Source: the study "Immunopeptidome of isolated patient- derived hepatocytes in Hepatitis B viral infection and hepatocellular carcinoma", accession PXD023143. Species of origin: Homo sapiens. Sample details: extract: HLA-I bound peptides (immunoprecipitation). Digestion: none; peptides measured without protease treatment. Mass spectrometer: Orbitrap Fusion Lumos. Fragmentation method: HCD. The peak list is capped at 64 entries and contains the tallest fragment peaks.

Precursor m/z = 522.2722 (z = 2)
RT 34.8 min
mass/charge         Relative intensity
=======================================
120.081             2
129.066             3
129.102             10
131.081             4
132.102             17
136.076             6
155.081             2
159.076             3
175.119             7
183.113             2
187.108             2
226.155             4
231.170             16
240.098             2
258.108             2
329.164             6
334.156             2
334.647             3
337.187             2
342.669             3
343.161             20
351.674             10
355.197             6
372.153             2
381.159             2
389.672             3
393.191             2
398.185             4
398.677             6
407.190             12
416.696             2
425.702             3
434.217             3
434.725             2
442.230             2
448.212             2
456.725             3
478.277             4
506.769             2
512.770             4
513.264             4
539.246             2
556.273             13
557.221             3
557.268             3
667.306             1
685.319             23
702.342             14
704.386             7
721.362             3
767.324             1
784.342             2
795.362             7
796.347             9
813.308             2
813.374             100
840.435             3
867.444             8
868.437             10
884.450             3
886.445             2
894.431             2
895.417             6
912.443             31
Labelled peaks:
y1 132.102
b2 226.155
y2 231.170
int. EQ-H2O 240.098
int. EQ 258.108
b6-H2O++ 334.156
b6-NH3++ 334.647
b3-H2O 337.187
b6++ 343.161
b3 355.197
int. NEQ 372.153
b7-H2O++ 398.185
b7-NH3++ 398.677
b7++ 407.190
b4 442.230
b8-NH3++ 448.212
b8++ 456.725
precursor-H2O++ 513.264
b5-NH3 539.246
b5 556.273
int. PESNE 557.221
b6-H2O 667.306
b6 685.319
b7-H2O 795.362
b7-NH3 796.347
b7 813.374
a8 884.450
b8-H2O 894.431
b8-NH3 895.417
b8 912.443
Assignment: KPESNEQVL
Match confidence: 99%
Modified residues: none; Formula: C44H74N12O17; Backbone bonds with an ion: 7 of 8; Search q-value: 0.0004; Source protein: Pseudouridylate synthase TRUB1 (TRUB1, Q8WWH5); Location: 321-329